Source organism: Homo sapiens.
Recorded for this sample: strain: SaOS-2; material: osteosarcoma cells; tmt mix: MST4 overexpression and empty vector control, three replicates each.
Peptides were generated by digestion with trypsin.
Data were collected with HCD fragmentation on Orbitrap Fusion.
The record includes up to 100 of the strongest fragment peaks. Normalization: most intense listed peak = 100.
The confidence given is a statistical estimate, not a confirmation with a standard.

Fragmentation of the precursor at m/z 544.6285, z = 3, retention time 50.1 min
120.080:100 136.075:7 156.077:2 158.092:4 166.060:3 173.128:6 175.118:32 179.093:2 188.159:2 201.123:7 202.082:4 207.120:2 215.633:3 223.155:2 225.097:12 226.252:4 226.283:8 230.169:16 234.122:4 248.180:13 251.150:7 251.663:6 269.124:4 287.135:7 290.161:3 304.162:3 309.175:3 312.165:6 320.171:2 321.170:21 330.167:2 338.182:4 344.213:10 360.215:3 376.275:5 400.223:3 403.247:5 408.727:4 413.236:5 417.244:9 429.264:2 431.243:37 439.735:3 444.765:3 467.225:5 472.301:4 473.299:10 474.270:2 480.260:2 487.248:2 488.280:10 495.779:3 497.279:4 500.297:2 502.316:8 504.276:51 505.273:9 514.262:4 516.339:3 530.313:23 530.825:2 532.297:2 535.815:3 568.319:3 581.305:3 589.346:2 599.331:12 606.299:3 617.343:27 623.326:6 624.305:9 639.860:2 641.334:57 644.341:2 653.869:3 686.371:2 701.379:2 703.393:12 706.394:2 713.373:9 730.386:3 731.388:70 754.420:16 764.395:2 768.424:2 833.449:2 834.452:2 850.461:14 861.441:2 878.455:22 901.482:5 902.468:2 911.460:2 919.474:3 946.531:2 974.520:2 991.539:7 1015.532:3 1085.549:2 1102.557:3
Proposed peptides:
  [+229.1629]-NSVSNFLHSLER, 0.99
Mods: a TMT 6/10/11-plex tag on the N-terminus
Molecular formula: C68[13C]4H115N20[15N]O22
Precursor error: +0.4 ppm
Bond coverage: 11 of 11
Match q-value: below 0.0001
Residues the ladder does not order: none
Fragment ions:
175.118 y1+
304.162 y2+
417.244 y3+
504.276 y4+
641.334 y5+
321.170 y5++
754.420 y6+
901.482 y7+
1015.532 y8+
1102.557 y9+
344.213 b1+
431.243 b2+
530.313 b3+
617.343 b4+
731.388 b5+
878.455 b6+
991.539 b7+
158.092 y1-NH3+
287.135 y2-NH3+
400.223 y3-NH3+
487.248 y4-NH3+
623.326 y5-H2O+
624.305 y5-NH3+
312.165 y5-H2O++
413.236 b2-H2O+
599.331 b4-H2O+
713.373 b5-H2O+
974.520 b7-NH3+
403.247 a2+
502.316 a3+
589.346 a4+
703.393 a5+
850.461 a6+
173.128 int(SL-CO)
201.123 int(SL)
202.082 int(SN)
223.155 int(LH-CO)
225.097 int(HS)
251.150 int(LH)
320.171 int(LHS-H2O)
330.167 int(SLE)
338.182 int(LHS)
467.225 int(HSLE)
120.080 immonium F
230.169 cleaved tag